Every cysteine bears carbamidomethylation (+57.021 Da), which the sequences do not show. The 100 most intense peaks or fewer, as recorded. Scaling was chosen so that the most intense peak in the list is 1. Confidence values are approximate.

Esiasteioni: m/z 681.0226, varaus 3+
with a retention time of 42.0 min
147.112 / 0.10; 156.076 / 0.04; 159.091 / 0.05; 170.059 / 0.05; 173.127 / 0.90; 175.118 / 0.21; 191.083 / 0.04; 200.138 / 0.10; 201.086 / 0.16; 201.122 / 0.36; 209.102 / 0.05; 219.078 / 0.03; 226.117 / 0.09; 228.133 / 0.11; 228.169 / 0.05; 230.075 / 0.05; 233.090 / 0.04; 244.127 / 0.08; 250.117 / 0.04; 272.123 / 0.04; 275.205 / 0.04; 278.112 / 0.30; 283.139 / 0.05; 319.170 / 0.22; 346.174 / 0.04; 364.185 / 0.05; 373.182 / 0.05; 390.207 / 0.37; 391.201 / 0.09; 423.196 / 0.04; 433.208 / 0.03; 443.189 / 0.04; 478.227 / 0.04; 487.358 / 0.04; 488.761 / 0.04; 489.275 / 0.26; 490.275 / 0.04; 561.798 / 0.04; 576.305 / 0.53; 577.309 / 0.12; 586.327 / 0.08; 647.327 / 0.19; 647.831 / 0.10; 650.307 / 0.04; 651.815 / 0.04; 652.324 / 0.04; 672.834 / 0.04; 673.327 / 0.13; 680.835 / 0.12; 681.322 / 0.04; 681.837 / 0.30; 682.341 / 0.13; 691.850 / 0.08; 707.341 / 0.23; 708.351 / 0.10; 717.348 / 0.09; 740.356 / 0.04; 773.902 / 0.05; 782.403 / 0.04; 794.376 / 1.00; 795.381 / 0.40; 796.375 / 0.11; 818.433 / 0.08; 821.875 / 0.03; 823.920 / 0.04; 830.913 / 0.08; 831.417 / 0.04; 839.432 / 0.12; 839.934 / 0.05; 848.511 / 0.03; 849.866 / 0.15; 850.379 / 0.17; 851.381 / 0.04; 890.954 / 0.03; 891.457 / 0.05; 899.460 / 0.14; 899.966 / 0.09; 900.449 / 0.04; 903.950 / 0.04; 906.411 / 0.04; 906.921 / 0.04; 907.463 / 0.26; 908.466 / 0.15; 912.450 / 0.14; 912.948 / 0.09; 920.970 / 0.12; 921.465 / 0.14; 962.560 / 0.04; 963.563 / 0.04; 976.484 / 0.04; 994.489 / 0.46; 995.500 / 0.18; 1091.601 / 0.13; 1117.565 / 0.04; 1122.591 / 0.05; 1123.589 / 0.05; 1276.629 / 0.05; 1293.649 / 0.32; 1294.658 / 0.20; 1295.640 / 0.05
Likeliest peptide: SLYNLR[+0.9840]GNKSISMSVAGSR, 98%
Modified residues: citrullination on R6 | Elemental formula: C85H145N27O29S | Precursor error: +1.8 ppm | Species: Homo sapiens | Neutral mass: 2040.046 Da | Order not fixed by the main ion series: S1-L2, L5-R6, G7-N8, G17-S18
Fragment annotation: 794.38 -> y8, 173.13 -> a2, 576.31 -> y6, 994.49 -> y10, 795.38 -> y8 13C, 390.21 -> y4, 201.12 -> b2, 1293.65 -> y13, 278.11 -> internal YN, 489.28 -> y5, 907.46 -> y9, 707.34 -> y7, 319.17 -> y3, 175.12 -> y1, 1294.66 -> y13 13C, 647.33 -> y13²⁺, 995.50 -> y10 13C, 908.47 -> y9 13C, 921.47 -> y17²⁺ 13C, 912.45 -> y17-NH3²⁺, 920.97 -> y17²⁺, 839.43 -> y16²⁺, 577.31 -> y6 13C, 228.13 -> internal NL, 200.14 -> internal NL-CO, 647.83 -> y13²⁺ 13C, 912.95 -> y17-NH3²⁺ 13C, 717.35 -> y14-NH3²⁺, 830.91 -> y16-NH3²⁺, 1276.63 -> y13-NH3, 364.19 -> b3, 839.93 -> y16²⁺ 13C, 773.90 -> y15-NH3²⁺, 373.18 -> y4-NH3, 1123.59 -> y11 13C, 1122.59 -> y11, 831.42 -> y16-NH3²⁺ 13C, 490.28 -> y5 13C, 1117.57 -> b10-NH3, 191.08 -> internal SM-CO, 478.23 -> b4, 976.48 -> y10-H2O, 346.17 -> b3-H2O, 782.40 -> y15²⁺, 561.80 -> y11²⁺, 250.12 -> internal YN-CO, 219.08 -> internal SM

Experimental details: Species: Homo sapiens. Experimental condition: material: urine; method: MStern blot, Q Exactive, 75 min gradient, DDA. Cleaved with trypsin. The experiment used HCD for fragmentation.